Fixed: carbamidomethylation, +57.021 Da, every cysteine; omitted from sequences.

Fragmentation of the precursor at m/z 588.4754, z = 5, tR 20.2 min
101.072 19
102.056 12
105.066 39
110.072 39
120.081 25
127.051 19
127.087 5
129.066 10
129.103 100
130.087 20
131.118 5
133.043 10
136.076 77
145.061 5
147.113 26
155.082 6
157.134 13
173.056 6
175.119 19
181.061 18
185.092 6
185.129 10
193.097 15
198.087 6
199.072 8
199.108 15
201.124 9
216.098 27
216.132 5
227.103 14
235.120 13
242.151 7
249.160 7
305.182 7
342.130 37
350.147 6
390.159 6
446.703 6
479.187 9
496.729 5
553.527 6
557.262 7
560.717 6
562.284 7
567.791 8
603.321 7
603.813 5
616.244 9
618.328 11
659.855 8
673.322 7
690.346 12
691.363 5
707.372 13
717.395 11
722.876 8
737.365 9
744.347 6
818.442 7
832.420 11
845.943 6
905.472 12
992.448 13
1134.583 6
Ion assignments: Q immonium at 101.07; E immonium at 102.06; H immonium at 110.07; y1-H2O at 129.10; y1-NH3 at 130.09; Y immonium at 136.08; y1 at 147.11; b2-H2O at 198.09; b2-NH3 at 199.07; y2-NH3 at 201.12; b2 at 216.10; y3 at 305.18; DPE internal at 342.13; DPH internal at 350.15; EDPH internal at 479.19; y5 at 562.28; y10^2 at 567.79; PHDEH internal at 616.24; y12^2 at 659.86; y6-NH3 at 673.32; y6 at 690.35; y19^3 at 737.37; y7 at 818.44; y8 at 905.47; y10 at 1134.58
Candidates:
1. SQGDPEDPHDEHYLLATQSKQEQSAK: 0.90
Molecular formula: C123H188N36O48
Bond coverage: 10 of 25
Protein: Actin-related protein 8 (ACTR8, Q9H981)
Protein positions: 412-437
Protein's organism: Homo sapiens
Measured neutral mass: 2937.341 Da

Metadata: Species: Homo sapiens. Proteolytic enzyme: trypsin. Fragmentation: HCD.